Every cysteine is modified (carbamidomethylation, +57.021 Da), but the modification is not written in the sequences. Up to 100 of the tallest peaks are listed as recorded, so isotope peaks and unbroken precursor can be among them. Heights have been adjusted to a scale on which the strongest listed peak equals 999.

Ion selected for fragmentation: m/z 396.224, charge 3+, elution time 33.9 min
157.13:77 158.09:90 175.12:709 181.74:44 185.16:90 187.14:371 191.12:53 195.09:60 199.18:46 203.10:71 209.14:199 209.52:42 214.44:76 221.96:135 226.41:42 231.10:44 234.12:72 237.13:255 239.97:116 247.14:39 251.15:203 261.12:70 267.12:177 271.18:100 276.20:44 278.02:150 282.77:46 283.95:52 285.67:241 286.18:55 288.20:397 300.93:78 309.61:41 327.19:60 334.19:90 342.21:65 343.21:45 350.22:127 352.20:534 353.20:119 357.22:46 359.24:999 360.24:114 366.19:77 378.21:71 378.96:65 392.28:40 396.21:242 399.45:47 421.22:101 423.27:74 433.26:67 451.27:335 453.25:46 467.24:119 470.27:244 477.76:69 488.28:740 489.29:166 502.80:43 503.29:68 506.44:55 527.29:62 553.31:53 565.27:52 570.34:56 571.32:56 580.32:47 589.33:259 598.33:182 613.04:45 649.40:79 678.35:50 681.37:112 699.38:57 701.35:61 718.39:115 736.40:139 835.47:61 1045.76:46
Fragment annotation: [(175.12, "y1"), (288.20, "y2"), (359.24, "y3"), (488.28, "y4"), (589.33, "y5"), (736.40, "y6"), (835.47, "y7"), (352.20, "b3"), (451.27, "b4"), (598.33, "b5"), (699.38, "b6"), (158.09, "y1-NH3"), (271.18, "y2-NH3"), (342.21, "y3-NH3"), (470.27, "y4-H2O"), (571.32, "y5-H2O"), (718.39, "y6-H2O"), (477.76, "y8-H2O++"), (334.19, "b3-H2O"), (433.26, "b4-H2O"), (580.32, "b5-H2O"), (681.37, "b6-H2O"), (187.14, "a2"), (423.27, "a4"), (570.34, "a5"), (203.10, "int. TE-CO"), (209.14, "int. HV-CO"), (231.10, "int. TE"), (237.13, "int. HV"), (247.14, "int. VF"), (251.15, "int. LH"), (350.22, "int. LHV"), (353.20, "b3 iso1"), (360.24, "y3 iso1"), (489.29, "y4 iso1")]
Peptide call: TLHVFTEALR (99%)
Mods: none | Chemical formula: C54H87N15O15 | Cleavages seen: 7 of 9 | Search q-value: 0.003 | Order not fixed by the main ion series: T1-H3

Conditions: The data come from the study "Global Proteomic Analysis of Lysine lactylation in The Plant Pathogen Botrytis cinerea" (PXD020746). Recorded for this sample: organism: Botrytis cinerea; strain: B05.10; material: mycelium; genotype: wild type; medium: YEPD; extract: anti-lactyllysine enriched tryptic peptides. Proteolysis was carried out with trypsin. Instrument: Q Exactive HF, HCD.